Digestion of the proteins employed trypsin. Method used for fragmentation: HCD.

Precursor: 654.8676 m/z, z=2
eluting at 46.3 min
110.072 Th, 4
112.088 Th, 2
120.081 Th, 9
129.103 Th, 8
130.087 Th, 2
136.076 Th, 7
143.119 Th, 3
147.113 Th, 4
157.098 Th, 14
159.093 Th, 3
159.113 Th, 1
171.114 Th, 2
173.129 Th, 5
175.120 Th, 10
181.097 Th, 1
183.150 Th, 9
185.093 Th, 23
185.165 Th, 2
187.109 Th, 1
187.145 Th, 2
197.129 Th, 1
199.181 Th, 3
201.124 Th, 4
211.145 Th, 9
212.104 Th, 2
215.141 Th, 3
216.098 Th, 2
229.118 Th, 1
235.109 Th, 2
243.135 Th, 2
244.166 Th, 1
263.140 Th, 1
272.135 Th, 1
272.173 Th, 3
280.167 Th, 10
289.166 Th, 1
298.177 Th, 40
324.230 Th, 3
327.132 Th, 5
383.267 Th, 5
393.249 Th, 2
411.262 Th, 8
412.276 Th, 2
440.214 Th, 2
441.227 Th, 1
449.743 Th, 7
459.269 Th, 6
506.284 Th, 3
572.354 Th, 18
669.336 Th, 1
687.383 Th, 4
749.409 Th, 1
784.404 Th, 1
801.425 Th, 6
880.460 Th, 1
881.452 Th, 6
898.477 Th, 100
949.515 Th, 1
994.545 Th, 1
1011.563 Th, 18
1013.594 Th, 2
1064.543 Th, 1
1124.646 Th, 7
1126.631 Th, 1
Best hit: SPILPNDIGINR [99%]
Elemental formula: C57H97N17O18
Calculated mass: 1307.7197 Da
Mass error: +0.7 ppm
Annotated peaks:
mz,ion
175.120,y1 +R
289.166,y2 +N
459.269,y4 +GI
572.354,y5 +I
687.383,y6 +D
801.425,y7 +N
898.477,y8 +P
449.743,y8++
1011.563,y9 +L
506.284,y9++
1124.646,y10 +I
185.093,b2 +SP
298.177,b3 +I
411.262,b4 +L
272.135,y2-NH3
784.404,y7-NH3
880.460,y8-H2O
881.452,y8-NH3
441.227,y8-NH3++
994.545,y9-NH3
280.167,b3-H2O
393.249,b4-H2O
157.098,a2
383.267,a4
143.119,internal-IG-CO
171.114,internal-IG
183.150,internal-PI-CO
201.124,internal-DI-CO
211.145,internal-PI
212.104,internal-PN
229.118,internal-DI
324.230,internal-PIL
327.132,internal-PND
440.214,internal-LPND
112.088,immonium R-NH3